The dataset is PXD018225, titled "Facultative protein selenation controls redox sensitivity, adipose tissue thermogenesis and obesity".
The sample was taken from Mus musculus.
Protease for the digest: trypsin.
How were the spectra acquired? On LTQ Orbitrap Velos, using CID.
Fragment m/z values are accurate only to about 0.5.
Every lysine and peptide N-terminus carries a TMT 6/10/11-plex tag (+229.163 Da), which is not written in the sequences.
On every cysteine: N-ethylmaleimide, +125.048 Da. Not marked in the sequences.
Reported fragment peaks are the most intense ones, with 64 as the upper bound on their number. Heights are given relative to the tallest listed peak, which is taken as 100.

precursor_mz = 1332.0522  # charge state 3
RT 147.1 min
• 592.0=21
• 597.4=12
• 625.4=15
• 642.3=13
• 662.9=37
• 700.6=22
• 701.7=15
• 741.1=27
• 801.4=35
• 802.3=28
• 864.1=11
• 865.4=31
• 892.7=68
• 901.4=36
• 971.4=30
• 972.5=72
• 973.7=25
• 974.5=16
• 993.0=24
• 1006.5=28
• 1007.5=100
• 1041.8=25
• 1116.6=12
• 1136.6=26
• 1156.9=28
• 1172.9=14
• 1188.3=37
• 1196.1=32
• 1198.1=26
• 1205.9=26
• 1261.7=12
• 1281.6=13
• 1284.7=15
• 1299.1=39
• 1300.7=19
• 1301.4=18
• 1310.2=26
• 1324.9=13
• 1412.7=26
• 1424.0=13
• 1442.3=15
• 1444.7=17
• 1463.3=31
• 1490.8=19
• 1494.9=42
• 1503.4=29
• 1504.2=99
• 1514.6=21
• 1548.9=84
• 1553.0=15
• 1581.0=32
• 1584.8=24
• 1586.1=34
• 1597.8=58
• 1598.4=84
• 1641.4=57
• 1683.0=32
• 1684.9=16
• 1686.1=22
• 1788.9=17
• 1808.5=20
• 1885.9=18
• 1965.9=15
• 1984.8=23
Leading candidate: LKPPFPADVGVFGCPTTVANVETVAVSPTICR (prob. 90%)
Mods: only the fixed ones | Formula: C176[13C]8H291N41[15N]2O51S2 | Calculated mass: 3993.1150 Da | Intensity explained: 30% | Bond coverage: 13 of 31 | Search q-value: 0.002 | Taxon: Mus musculus | Order not fixed by the main ion series: L1-F5, P6-D8, V11-F12, G13-C14, T16-V18, A19-V21, T23-V24, A25-V26, P28-R32
Ion assignments:
• 592.0=21 "n/a"
• 597.4=12 "n/a"
• 625.4=15 "n/a"
• 642.3=13 "n/a"
• 662.9=37 "b8^2"
• 700.6=22 "b2 or y12^2"
• 701.7=15 "n/a"
• 741.1=27 "b10^2"
• 801.4=35 "y6"
• 802.3=28 "n/a"
• 864.1=11 "b12^2"
• 865.4=31 "n/a"
• 892.7=68 "b13^2 or y16^2"
• 901.4=36 "n/a"
• 971.4=30 "y8"
• 972.5=72 "n/a"
• 973.7=25 "n/a"
• 974.5=16 "n/a"
• 993.0=24 "n/a"
• 1006.5=28 "b14^2"
• 1007.5=100 "n/a"
• 1041.8=25 "b5"
• 1116.6=12 "n/a"
• 1136.6=26 "n/a"
• 1156.9=28 "n/a"
• 1172.9=14 "n/a"
• 1188.3=37 "n/a"
• 1196.1=32 "n/a"
• 1198.1=26 "n/a"
• 1205.9=26 "b18^2"
• 1261.7=12 "n/a"
• 1281.6=13 "n/a"
• 1284.7=15 "n/a"
• 1299.1=39 "n/a"
• 1300.7=19 "y11"
• 1301.4=18 "n/a"
• 1310.2=26 "n/a"
• 1324.9=13 "b8"
• 1412.7=26 "b22^2"
• 1424.0=13 "b9"
• 1442.3=15 "n/a"
• 1444.7=17 "n/a"
• 1463.3=31 "n/a"
• 1490.8=19 "n/a"
• 1494.9=42 "n/a"
• 1503.4=29 "b24-18^2"
• 1504.2=99 "n/a"
• 1514.6=21 "n/a"
• 1548.9=84 "n/a"
• 1553.0=15 "n/a"
• 1581.0=32 "n/a"
• 1584.8=24 "y14"
• 1586.1=34 "n/a"
• 1597.8=58 "b26^2"
• 1598.4=84 "n/a"
• 1641.4=57 "b27^2"
• 1683.0=32 "n/a"
• 1684.9=16 "n/a"
• 1686.1=22 "n/a"
• 1788.9=17 "n/a"
• 1808.5=20 "n/a"
• 1885.9=18 "y17"
• 1965.9=15 "n/a"
• 1984.8=23 "n/a"